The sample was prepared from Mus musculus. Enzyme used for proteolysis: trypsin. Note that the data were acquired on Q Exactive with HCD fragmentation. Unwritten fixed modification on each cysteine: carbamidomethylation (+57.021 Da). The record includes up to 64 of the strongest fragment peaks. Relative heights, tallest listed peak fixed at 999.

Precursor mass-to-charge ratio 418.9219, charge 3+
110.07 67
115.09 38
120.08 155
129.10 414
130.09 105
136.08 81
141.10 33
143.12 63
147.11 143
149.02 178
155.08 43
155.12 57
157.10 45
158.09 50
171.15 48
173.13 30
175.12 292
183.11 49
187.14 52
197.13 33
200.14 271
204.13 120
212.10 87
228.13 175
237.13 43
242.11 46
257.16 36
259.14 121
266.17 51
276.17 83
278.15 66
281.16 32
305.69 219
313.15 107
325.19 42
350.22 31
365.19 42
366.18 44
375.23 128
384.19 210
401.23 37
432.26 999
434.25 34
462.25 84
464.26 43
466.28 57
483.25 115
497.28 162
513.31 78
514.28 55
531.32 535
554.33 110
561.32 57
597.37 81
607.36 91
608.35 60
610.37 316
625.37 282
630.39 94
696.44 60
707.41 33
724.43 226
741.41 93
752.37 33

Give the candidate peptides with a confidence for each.
  KLPGSAAVVGVTR	99%

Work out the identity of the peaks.
VG-CO internal	129.10
PG internal	155.08
VG internal	157.10
y(1)-NH3	158.09
y(1)	175.12
PGS internal	242.11
y(5)-H2O^2	257.16
y(2)-NH3	259.14
y(5)^2	266.17
y(2)	276.17
PGSA internal	313.15
y(3)	375.23
PGSAA internal	384.19
y(4)	432.26
PGSAAV internal	483.25
y(5)-H2O	513.31
y(5)	531.32
b(6)	554.33
a(7)	597.37
b(7)-H2O	607.36
b(7)	625.37
y(6)	630.39
a(8)	696.44
b(8)-NH3	707.41
b(8)	724.43

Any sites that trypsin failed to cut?
The number of missed sites is 1: after K1.

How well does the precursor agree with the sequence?
With a calculated m/z of 418.9225, the error comes to -1.4 ppm.

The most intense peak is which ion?
The peak at m/z 432.26 comes from y(4), that is, the last 4 residues (GVTR), charge 1+.

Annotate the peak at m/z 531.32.
That peak, m/z 531.32, is y(5): the last 5 residues (VGVTR), charge 1+.